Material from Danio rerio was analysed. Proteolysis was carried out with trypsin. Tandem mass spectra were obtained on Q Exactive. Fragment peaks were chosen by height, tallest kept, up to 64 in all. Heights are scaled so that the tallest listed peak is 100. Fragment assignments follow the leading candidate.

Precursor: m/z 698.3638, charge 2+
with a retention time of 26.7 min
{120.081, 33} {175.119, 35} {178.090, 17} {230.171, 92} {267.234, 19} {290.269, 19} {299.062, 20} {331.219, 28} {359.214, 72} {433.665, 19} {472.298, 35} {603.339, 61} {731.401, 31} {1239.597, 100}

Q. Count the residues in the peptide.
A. Its length is 9 residues.

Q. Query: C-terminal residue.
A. Arginine, i.e. R.

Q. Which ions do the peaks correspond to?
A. y(1) at 175.119; b(1) at 359.214; b(2) at 472.298; b(3) at 603.339; b(4) at 731.401; a(1) at 331.219; immonium F at 120.081; whole tag at 230.171

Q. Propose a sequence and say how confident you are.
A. [TMT6plex]-ELMQTQNFR, probability 99%

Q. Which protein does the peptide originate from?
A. Glycerol-3-phosphate dehydrogenase [NAD(+)] (gpd1b, Q7T1E0), residues 179 to 187.